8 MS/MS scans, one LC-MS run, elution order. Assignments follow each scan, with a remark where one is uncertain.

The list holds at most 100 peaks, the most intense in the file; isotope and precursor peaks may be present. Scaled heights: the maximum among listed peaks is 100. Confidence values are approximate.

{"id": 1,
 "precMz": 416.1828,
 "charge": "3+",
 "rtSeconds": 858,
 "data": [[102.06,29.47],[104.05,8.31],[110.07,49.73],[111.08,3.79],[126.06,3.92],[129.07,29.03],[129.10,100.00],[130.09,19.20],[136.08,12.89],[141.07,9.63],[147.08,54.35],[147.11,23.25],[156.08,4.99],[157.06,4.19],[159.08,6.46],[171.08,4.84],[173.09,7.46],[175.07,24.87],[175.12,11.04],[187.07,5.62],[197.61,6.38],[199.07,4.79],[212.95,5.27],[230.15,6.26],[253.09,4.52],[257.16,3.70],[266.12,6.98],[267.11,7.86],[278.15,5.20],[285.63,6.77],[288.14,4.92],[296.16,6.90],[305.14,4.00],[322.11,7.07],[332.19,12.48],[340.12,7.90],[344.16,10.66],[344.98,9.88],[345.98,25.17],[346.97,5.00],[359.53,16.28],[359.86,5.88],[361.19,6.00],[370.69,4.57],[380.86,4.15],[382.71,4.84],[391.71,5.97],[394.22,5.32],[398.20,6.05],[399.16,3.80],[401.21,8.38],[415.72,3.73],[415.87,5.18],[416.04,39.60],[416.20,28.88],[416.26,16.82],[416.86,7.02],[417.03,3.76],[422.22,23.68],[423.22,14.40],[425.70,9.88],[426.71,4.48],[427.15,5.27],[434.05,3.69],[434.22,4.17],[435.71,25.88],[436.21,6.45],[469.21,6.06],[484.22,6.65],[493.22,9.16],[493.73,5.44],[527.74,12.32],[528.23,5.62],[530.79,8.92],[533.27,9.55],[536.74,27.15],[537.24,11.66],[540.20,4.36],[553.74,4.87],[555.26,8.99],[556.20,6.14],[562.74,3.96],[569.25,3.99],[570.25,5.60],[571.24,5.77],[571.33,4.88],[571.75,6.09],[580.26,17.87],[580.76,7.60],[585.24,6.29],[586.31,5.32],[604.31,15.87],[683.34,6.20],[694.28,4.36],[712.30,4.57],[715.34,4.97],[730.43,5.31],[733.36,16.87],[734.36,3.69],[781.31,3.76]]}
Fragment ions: no ion series assigned
Peptide candidates: not identified

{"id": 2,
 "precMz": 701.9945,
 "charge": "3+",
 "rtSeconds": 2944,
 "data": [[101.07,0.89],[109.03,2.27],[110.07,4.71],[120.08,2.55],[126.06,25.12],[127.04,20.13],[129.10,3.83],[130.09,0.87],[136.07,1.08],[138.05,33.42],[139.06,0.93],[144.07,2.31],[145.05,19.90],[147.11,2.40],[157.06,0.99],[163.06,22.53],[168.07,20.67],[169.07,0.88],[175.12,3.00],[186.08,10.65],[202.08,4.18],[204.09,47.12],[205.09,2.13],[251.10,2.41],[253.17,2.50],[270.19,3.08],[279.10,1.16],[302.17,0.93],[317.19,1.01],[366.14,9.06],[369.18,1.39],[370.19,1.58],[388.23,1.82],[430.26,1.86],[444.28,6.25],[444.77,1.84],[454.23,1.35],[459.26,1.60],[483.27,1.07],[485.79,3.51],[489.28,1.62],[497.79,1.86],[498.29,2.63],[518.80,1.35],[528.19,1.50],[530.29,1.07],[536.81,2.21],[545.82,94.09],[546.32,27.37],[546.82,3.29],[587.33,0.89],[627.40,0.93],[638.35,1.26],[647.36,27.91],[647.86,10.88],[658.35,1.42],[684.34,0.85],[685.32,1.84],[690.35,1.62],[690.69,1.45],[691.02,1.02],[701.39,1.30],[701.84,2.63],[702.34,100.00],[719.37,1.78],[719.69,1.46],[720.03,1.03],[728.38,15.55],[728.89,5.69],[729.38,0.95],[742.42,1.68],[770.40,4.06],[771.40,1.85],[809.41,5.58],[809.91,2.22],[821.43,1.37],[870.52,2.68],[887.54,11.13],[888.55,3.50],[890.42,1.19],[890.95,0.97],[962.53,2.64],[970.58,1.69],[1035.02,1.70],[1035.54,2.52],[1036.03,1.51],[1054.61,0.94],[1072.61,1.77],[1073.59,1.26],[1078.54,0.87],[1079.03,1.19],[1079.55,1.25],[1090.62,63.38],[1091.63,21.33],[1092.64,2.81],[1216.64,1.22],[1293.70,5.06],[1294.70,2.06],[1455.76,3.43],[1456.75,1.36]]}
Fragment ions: no ion series assigned
Peptide candidates: not identified

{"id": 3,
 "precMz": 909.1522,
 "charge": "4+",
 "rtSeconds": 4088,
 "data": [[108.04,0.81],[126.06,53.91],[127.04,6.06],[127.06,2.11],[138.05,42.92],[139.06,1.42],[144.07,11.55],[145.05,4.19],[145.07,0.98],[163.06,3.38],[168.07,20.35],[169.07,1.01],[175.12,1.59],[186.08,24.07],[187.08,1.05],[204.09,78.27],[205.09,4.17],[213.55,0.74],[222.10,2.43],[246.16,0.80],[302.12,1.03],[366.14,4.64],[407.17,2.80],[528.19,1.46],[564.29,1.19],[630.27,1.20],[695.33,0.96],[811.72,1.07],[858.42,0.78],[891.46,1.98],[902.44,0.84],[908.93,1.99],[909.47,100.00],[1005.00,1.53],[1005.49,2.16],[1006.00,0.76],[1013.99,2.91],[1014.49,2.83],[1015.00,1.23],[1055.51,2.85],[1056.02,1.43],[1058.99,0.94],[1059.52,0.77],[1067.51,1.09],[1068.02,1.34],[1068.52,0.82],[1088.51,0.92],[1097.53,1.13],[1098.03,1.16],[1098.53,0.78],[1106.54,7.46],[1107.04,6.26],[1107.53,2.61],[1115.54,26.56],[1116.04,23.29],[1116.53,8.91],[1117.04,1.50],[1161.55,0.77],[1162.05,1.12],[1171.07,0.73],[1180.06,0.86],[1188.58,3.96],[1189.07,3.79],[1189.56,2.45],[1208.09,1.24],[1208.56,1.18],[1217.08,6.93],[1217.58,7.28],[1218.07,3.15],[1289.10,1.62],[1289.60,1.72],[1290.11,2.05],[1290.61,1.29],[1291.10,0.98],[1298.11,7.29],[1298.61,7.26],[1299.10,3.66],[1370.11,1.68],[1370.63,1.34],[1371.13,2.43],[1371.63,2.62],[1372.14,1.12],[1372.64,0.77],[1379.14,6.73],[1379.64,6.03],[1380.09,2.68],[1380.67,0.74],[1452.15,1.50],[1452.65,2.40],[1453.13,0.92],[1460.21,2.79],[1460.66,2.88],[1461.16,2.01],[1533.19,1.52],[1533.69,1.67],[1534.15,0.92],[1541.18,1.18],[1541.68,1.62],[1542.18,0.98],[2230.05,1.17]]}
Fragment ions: no ion series assigned
Peptide candidates: not identified

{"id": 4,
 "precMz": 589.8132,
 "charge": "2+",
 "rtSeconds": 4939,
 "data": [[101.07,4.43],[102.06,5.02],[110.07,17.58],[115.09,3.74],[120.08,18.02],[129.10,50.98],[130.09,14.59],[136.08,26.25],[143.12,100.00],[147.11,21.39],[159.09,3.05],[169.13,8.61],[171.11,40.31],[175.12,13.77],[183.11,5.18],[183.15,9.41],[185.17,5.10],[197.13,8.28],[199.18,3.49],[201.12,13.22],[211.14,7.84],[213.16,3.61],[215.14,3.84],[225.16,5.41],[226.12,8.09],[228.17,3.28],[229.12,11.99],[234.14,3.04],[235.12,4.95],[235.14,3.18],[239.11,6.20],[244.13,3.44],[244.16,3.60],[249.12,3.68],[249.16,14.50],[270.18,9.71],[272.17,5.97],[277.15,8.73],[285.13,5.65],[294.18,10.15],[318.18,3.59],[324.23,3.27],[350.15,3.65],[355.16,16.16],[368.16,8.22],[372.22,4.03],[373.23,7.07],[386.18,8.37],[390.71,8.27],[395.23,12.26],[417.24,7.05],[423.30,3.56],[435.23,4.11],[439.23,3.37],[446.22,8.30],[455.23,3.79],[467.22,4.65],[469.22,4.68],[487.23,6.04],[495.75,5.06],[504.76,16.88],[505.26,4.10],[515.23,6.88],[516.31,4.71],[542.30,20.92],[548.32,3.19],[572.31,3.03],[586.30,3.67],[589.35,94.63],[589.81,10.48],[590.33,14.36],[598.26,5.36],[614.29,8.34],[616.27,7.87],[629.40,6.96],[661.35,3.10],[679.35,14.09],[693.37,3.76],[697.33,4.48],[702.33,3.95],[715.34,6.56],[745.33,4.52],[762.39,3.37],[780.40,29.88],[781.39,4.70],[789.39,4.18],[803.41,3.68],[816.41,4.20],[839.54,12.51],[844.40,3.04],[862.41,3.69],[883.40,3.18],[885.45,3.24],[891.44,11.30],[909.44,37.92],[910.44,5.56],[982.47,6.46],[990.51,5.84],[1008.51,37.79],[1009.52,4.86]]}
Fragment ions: no ion series assigned
Peptide candidates: none found
Part of the spectrum fits: VKSEEDKIPLLVVGNK, 3+, precursor 590.01. Ions: y1 147.11, b2 228.17, y3 318.18, y5 516.31, y6 629.40, b7 816.41, y8 839.54

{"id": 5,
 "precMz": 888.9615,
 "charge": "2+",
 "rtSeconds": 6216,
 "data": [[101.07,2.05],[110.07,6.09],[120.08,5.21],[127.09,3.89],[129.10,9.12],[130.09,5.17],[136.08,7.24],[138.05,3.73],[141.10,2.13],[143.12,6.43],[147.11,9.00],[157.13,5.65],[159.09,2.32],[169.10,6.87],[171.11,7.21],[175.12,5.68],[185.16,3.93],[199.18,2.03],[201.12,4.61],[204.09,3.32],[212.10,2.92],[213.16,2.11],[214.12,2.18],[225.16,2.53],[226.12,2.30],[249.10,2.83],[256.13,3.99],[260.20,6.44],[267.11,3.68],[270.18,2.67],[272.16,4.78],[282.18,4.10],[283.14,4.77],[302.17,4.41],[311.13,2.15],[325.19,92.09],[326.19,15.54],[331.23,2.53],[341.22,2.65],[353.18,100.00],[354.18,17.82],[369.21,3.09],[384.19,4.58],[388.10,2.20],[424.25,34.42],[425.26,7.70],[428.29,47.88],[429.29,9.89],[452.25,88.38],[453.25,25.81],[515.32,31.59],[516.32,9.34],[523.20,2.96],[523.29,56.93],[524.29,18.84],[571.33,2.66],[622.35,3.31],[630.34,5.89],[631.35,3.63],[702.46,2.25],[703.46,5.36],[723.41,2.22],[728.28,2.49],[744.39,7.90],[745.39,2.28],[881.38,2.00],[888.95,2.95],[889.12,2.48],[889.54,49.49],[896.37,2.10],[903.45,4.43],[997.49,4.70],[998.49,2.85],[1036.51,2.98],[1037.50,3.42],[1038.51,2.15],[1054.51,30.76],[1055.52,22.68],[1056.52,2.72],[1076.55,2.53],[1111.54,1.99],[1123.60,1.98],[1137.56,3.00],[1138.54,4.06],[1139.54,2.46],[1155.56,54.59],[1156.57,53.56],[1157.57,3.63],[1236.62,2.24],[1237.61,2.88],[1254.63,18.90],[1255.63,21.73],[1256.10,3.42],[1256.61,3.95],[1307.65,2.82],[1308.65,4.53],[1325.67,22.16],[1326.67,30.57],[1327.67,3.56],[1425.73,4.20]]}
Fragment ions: no ion series assigned
Peptide candidates: none found

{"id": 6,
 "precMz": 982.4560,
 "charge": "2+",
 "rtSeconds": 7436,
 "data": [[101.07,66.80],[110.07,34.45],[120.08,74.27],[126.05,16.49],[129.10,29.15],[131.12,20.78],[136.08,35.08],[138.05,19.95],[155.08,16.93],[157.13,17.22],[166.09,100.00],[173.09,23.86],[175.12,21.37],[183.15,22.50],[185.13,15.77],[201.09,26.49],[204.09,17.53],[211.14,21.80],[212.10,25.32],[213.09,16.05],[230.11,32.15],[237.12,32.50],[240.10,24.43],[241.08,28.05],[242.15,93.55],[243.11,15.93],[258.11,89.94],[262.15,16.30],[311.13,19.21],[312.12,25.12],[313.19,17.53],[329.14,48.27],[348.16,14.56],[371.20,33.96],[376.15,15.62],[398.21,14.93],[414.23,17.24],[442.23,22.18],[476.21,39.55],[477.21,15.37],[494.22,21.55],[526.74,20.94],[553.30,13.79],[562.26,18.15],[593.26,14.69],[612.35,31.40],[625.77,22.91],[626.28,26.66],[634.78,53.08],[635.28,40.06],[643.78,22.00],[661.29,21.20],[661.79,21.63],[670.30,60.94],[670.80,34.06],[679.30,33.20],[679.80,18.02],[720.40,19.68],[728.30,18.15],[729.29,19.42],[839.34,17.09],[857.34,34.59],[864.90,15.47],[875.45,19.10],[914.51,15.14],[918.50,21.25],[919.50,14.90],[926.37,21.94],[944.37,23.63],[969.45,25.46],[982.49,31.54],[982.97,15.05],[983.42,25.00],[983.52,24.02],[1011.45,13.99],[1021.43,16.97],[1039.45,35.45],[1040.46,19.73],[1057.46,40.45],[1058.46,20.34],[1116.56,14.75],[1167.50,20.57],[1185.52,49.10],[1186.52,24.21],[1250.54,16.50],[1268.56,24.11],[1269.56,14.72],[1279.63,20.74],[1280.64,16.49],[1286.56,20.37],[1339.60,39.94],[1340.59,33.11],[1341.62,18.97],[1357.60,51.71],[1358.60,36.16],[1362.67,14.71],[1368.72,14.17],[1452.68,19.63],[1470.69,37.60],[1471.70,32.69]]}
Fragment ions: no ion series assigned
Peptide candidates: not identified

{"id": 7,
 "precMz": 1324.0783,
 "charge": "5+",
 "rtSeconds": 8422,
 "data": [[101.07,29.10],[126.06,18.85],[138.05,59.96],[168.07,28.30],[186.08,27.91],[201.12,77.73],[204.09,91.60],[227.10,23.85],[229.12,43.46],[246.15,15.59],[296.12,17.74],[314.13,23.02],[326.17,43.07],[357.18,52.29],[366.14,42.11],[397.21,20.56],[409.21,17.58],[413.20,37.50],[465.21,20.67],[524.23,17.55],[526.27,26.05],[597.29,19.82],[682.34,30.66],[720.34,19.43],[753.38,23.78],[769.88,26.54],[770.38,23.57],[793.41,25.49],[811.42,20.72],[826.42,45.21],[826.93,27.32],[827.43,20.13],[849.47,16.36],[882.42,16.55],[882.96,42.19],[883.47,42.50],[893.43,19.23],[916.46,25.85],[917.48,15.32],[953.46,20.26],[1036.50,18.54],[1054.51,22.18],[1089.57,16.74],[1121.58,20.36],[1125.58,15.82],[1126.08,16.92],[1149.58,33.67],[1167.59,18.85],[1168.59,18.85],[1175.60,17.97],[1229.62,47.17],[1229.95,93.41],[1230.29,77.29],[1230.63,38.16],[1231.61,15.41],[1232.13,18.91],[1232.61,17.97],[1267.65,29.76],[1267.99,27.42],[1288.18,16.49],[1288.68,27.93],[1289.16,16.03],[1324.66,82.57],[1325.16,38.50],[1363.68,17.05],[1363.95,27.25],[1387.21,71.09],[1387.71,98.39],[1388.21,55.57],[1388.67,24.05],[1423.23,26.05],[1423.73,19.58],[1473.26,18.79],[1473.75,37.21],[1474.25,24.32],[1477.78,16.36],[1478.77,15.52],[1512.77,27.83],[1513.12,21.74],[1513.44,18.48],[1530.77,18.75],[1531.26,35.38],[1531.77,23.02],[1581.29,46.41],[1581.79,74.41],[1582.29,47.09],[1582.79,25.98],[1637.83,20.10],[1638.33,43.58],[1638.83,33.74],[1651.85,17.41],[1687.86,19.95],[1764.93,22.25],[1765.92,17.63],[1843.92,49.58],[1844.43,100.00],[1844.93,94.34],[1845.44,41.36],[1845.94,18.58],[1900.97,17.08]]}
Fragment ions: no ion series assigned
Peptide candidates: not identified

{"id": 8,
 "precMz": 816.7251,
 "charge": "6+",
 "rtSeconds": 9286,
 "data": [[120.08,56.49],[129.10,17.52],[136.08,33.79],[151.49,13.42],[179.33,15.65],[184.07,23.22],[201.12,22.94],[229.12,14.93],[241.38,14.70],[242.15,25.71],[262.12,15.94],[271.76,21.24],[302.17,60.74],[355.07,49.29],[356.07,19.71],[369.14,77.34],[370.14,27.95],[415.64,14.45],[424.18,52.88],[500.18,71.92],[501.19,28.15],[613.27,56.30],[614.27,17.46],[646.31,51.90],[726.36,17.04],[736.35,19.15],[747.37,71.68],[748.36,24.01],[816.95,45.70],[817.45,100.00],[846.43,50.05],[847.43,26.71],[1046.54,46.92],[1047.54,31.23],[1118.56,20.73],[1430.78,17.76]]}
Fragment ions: no ion series assigned
Peptide candidates: unassigned

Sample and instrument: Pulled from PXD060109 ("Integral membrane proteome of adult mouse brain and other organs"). The biological material was derived from Mus musculus. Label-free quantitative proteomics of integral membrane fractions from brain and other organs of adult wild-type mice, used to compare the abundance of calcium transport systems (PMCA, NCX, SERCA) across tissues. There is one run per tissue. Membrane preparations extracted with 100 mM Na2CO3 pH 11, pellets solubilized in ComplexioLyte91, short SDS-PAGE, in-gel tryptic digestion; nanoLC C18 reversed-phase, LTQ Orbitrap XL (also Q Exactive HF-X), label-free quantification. Recorded for this sample: genotype: wild type; material: intestine; extract: integral membrane fraction (carbonate-extracted); time: adult. Protease: trypsin.